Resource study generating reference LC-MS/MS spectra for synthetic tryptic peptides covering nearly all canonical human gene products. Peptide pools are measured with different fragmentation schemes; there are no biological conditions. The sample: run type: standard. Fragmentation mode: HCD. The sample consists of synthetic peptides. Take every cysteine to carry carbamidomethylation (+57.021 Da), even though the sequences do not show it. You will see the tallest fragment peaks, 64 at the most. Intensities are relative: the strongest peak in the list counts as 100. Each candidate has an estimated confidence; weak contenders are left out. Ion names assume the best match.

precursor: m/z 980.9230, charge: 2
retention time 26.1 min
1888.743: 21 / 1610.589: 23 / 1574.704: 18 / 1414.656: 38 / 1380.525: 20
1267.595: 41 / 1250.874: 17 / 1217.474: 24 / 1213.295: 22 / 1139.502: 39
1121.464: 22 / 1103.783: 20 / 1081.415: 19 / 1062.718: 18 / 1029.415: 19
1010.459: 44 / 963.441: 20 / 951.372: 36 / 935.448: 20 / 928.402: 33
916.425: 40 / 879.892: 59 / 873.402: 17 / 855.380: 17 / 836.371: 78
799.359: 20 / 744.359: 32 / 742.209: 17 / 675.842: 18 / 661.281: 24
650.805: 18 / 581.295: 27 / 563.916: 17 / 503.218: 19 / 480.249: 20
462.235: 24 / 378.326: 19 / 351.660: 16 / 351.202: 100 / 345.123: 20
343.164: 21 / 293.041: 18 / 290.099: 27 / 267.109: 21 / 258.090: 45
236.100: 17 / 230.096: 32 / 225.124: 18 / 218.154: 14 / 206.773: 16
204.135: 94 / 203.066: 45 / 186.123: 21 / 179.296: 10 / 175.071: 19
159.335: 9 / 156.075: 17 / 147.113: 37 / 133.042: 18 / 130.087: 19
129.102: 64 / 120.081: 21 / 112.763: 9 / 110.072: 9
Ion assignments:
m/z 110.072: immonium H
m/z 120.081: immonium F
m/z 129.102: y1-H2O
m/z 130.087: y1-NH3
m/z 133.042: immonium C(cam)
m/z 147.113: y1
m/z 175.071: a2
m/z 186.123: y2-H2O
m/z 203.066: b2
m/z 204.135: y2
m/z 230.096: int PC-CO
m/z 258.090: int PC
m/z 267.109: int EH
m/z 290.099: b3
m/z 345.123: int SPC
m/z 351.202: y3
m/z 462.235: y4-H2O
m/z 480.249: y4
m/z 581.295: y5
m/z 744.359: y6
m/z 799.359: int PCFKEH
m/z 836.371: y13^2+
m/z 855.380: y7-H2O
m/z 873.402: y7
m/z 879.892: y14^2+
m/z 928.402: y15-H2O^2+
m/z 1010.459: y8
m/z 1139.502: y9
m/z 1217.474: b10
m/z 1267.595: y10
m/z 1414.656: y11
m/z 1574.704: y12
Rank 1: SDSPCFKEHEYTEFGK (confidence 0.99)
Calculated mass: 1959.8309 Da
Explained intensity: 65%
Neutral mass: 1959.831 Da
Order not fixed by the main ion series: S1-D2